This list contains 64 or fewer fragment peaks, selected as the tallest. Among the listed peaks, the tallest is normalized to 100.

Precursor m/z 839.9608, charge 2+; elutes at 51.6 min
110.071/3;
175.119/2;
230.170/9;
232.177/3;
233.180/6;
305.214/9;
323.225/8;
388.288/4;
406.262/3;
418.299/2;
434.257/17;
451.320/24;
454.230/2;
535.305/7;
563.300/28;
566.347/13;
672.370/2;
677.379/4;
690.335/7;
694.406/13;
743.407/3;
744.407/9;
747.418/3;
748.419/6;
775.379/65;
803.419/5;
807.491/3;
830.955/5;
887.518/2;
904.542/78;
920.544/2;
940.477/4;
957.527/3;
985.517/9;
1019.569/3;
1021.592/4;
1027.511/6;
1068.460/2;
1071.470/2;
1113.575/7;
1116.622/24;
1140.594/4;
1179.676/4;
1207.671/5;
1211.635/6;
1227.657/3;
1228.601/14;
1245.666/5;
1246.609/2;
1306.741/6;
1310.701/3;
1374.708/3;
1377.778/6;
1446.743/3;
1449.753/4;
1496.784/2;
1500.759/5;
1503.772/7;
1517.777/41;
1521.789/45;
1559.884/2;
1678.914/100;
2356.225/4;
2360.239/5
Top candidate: (+304.21)-EEPDPLQDK(+304.21) (firm)
Modifications: a TMTpro tag on the N-terminus and a TMTpro tag on K9
Monoisotopic mass: 1677.9071 Da
Mass error: -0.0 ppm
Bond coverage: 8 of 8
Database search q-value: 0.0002
From protein: Protein FAM210A (Fam210a, Q5XIJ4)
Location: 111-119
Organism: Rattus norvegicus
Measured neutral mass: 1677.907 Da
Labelled peaks:
110.071/3 = unassigned;
175.119/2 = unassigned;
230.170/9 = unassigned;
232.177/3 = unassigned;
233.180/6 = unassigned;
305.214/9 = tag ion;
323.225/8 = unassigned;
388.288/4 = unassigned;
406.262/3 = a1;
418.299/2 = unassigned;
434.257/17 = b1;
451.320/24 = y1;
454.230/2 = int. DPLQ;
535.305/7 = a2;
563.300/28 = b2;
566.347/13 = y2;
672.370/2 = unassigned;
677.379/4 = y3-NH3;
690.335/7 = unassigned;
694.406/13 = y3;
743.407/3 = unassigned;
744.407/9 = unassigned;
747.418/3 = unassigned;
748.419/6 = unassigned;
775.379/65 = b4;
803.419/5 = unassigned;
807.491/3 = y4;
830.955/5 = prec-H2O 2+;
887.518/2 = y5-NH3;
904.542/78 = y5;
920.544/2 = unassigned;
940.477/4 = unassigned;
957.527/3 = a6;
985.517/9 = b6;
1019.569/3 = y6;
1021.592/4 = unassigned;
1027.511/6 = unassigned;
1068.460/2 = unassigned;
1071.470/2 = unassigned;
1113.575/7 = b7;
1116.622/24 = y7;
1140.594/4 = unassigned;
1179.676/4 = unassigned;
1207.671/5 = unassigned;
1211.635/6 = unassigned;
1227.657/3 = y8-H2O;
1228.601/14 = b8;
1245.666/5 = y8;
1246.609/2 = unassigned;
1306.741/6 = unassigned;
1310.701/3 = unassigned;
1374.708/3 = unassigned;
1377.778/6 = unassigned;
1446.743/3 = unassigned;
1449.753/4 = unassigned;
1496.784/2 = unassigned;
1500.759/5 = unassigned;
1503.772/7 = unassigned;
1517.777/41 = unassigned;
1521.789/45 = unassigned;
1559.884/2 = unassigned;
1678.914/100 = prec;
2356.225/4 = unassigned;
2360.239/5 = unassigned

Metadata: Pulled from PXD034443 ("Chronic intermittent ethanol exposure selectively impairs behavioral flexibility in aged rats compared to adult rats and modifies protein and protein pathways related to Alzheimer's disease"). Sample: Rattus norvegicus. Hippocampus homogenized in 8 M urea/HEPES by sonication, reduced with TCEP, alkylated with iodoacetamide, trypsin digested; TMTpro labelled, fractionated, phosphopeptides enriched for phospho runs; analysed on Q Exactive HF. Sample conditions: material: hippocampus; time: aged (70 weeks old at start); tmt mix: ethanol gavage and water gavage rats; fraction: 9. Digest: trypsin. MS/MS acquired on Q Exactive HF.